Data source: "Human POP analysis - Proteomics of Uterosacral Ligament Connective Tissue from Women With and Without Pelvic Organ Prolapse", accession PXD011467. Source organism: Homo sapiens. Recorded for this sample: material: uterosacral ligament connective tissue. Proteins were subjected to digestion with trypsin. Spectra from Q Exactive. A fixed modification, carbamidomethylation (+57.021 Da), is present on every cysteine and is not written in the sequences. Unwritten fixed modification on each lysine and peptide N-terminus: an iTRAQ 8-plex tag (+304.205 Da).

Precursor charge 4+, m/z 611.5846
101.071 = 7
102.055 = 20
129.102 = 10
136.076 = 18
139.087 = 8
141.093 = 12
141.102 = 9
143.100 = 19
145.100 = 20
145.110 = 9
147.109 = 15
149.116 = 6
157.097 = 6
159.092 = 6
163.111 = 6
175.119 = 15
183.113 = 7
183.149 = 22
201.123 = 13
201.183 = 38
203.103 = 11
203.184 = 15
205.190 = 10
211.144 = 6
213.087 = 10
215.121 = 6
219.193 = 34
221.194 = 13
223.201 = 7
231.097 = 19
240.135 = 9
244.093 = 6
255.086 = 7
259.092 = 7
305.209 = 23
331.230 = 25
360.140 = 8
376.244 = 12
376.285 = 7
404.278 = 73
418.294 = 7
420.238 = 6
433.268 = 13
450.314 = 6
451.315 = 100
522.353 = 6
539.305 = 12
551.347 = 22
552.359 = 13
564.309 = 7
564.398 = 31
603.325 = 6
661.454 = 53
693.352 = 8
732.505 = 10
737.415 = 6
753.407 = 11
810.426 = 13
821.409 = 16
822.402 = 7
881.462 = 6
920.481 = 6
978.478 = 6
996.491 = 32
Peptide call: VFSN(deam)GADLSGVTEEAPLK (very strong)
Chemical formula: C94[13C]14H175N25[15N]2O36 | Monoisotopic mass: 2442.3103 Da | Error: -0.4 ppm | From protein: Alpha-1-antitrypsin (SERPINA1, P01009) | Position in protein: 335-352 | Neutral mass: 2442.309 Da
Fragment annotation:
* 451.315 = y1
* 404.278 = b1
* 661.454 = y3
* 996.491 = b7
* 564.398 = y2
* 331.230 = y3++
* 305.209 = tag ion
* 551.347 = b2
* 102.055 = imm. E
* 810.426 = b5
* 753.407 = b4
* 360.140 = int. TEE
* 376.285 = a1
* 244.093 = int. N(deam)GA
* 978.478 = b7-H2O
* 881.462 = b6